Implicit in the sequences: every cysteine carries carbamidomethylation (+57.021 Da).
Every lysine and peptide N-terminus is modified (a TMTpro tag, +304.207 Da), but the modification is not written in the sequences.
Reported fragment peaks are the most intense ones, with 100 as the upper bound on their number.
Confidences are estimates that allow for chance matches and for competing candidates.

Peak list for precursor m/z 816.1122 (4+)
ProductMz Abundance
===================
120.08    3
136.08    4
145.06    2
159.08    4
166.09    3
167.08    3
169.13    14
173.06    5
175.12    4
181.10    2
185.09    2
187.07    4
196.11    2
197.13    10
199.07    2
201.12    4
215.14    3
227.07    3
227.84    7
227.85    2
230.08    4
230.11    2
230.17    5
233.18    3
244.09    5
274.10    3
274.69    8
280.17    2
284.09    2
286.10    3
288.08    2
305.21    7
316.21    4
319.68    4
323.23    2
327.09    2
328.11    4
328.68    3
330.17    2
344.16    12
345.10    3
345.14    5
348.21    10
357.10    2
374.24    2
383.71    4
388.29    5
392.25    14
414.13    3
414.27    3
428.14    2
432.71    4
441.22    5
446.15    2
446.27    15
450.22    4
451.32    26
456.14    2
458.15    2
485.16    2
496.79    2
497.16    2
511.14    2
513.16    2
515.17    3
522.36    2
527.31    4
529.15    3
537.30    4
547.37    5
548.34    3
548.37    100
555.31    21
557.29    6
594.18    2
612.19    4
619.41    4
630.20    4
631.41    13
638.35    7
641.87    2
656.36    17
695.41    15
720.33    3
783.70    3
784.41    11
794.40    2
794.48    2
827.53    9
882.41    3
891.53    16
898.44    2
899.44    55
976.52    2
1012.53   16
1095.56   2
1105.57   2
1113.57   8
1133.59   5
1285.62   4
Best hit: SYTQDLTGDGDGEDGDGS(ph)DTPVM(ox)PK (likely); else SYTQDLTGDGDGEDGDGSDT(ph)PVM(ox)PK (long shot)
Protein: DNA (cytosine-5)-methyltransferase 3B (DNMT3B, Q9UBC3)
Protein positions: 65-89
Organism: Homo sapiens
Assignments (top candidate):
m/z 136.08: Imm-Y
m/z 145.06: internal-GD-CO
m/z 159.08: internal-TG
m/z 169.13: internal-PV-CO
m/z 173.06: internal-GD
m/z 187.07: internal-GE
m/z 197.13: internal-PV
m/z 215.14: internal-LT
m/z 230.08: internal-GDG
m/z 230.11: internal-TQ
m/z 244.09: internal-QD
m/z 274.10: internal-TGD
m/z 274.69: y2++
m/z 288.08: internal-DGD
m/z 305.21: whole tag
m/z 316.21: y3-CH4SO++
m/z 330.17: internal-DLT
m/z 344.16: internal-PVM(ox)
m/z 345.10: internal-GDGD
m/z 345.14: internal-TQD
m/z 348.21: y3++
m/z 392.25: b1
m/z 414.27: y5-CH4SO++
m/z 441.22: internal-PVM(ox)P
m/z 446.27: y5++
m/z 451.32: y1
m/z 496.79: y6++
m/z 527.31: a2
m/z 537.30: b2-H2O
m/z 548.37: y2
m/z 555.31: b2
m/z 631.41: y3-CH4SO
m/z 638.35: b3-H2O
m/z 656.36: b3
m/z 695.41: y3
m/z 784.41: b4
m/z 794.48: y4
m/z 827.53: y5-CH4SO
m/z 882.41: b5-NH3
m/z 891.53: y5
m/z 899.44: b5
m/z 1012.53: b6
m/z 1095.56: b7-H2O
m/z 1113.57: b7
m/z 1285.62: b9

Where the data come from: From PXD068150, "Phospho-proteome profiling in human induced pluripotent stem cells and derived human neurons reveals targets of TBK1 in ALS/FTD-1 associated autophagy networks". The sample was taken from Homo sapiens. Recorded for this sample: method: TMTpro 18-plex, Orbitrap HCD MS2. The protein sample was treated with trypsin for digestion. Fragmentation method: HCD.